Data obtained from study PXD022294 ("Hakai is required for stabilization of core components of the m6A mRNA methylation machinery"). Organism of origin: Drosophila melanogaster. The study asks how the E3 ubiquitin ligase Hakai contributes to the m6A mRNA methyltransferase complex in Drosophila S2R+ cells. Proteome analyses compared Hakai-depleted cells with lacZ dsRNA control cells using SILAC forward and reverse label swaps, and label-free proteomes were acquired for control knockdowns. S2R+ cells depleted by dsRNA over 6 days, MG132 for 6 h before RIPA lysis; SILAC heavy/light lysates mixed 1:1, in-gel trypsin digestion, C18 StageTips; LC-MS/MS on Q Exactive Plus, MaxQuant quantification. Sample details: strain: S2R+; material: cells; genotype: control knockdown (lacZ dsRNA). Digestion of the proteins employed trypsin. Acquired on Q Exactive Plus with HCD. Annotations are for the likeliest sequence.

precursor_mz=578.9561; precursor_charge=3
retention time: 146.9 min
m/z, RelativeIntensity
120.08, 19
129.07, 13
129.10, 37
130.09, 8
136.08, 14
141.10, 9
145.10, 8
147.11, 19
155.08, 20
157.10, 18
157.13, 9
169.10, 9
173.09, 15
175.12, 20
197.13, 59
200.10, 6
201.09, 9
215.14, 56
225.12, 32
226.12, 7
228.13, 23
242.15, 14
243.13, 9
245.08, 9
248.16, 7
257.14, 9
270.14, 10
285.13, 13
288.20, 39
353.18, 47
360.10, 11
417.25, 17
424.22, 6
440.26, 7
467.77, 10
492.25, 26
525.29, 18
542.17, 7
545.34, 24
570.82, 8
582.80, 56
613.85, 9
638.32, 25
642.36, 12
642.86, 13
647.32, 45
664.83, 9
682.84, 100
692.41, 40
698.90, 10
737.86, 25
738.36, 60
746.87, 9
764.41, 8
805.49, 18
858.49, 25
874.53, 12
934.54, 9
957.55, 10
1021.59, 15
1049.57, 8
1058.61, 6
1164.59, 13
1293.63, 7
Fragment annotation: y1 (175.12), y2 (288.20), y3 (417.25), y4 (545.34), y5 (692.41), y6 (805.49), y7 (934.54), y7++ (467.77), y8 (1049.57), y8++ (525.29), y9 (1164.59), y9++ (582.80), y10 (1293.63), y10++ (647.32), y11++ (682.84), y12++ (746.87), b2 (243.13), y10-H2O++ (638.32), y12-H2O++ (737.86), y12-NH3++ (738.36), b2-H2O (225.12), b3-H2O (353.18), b4-H2O (424.22), a2 (215.14), int. AE-CO (173.09), int. QA (200.10), int. AE (201.09), int. LQ (242.15), int. ED (245.08), int. EDD (360.10), imm. F (120.08)
First choice: ELQAEDDEIFKELR
Assignment confidence: secure, 99%
Molecular formula: C75H119N19O28
Matched intensity: 63%
Taxon: Drosophila melanogaster
Order taken from the database: E1-L2